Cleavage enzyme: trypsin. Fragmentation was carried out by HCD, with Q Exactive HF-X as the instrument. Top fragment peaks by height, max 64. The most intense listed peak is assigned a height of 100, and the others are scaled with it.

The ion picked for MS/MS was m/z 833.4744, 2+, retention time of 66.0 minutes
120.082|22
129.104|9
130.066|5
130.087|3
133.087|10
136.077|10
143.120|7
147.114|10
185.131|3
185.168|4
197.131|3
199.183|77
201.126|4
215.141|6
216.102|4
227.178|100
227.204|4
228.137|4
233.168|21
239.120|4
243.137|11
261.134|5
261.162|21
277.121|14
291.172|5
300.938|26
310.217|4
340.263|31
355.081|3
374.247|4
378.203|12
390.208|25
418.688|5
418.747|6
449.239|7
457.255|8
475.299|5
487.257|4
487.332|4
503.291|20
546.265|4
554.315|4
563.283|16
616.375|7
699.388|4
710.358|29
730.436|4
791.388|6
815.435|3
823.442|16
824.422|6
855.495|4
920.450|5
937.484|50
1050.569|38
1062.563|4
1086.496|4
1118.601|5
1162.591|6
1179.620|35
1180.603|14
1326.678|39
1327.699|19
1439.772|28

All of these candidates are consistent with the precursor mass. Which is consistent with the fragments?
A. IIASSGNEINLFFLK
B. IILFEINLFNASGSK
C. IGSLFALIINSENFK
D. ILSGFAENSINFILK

B, IILFEINLFNASGSK. Matched b and y ions: 3 for A, 16 for B, 1 for C and 3 for D.

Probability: 99%
Ions assigned:
| m/z | ion |
|---|---|
| 120.082 | F immonium |
| 129.104 | y1-H2O |
| 130.087 | y1-NH3 |
| 147.114 | y1 |
| 199.183 | a2 |
| 215.141 | internal EI-CO |
| 216.102 | internal ASG |
| 227.178 | b2 |
| 228.137 | internal IN |
| 233.168 | internal LF-CO |
| 243.137 | internal EI |
| 261.162 | internal LF |
| 277.121 | internal FE |
| 291.172 | y3 |
| 340.263 | b3 |
| 374.247 | internal ILF |
| 378.203 | y4 |
| 390.208 | internal LFE |
| 449.239 | y5 |
| 487.332 | b4 |
| 503.291 | internal ILFE |
| 546.265 | y6-NH3 |
| 563.283 | y6 |
| 616.375 | b5 |
| 710.358 | y7 |
| 823.442 | y8 |
| 920.450 | y9-NH3 |
| 937.484 | y9 |
| 1050.569 | y10 |
| 1162.591 | y11-NH3 |
| 1179.620 | y11 |
| 1326.678 | y12 |
| 1439.772 | y13 |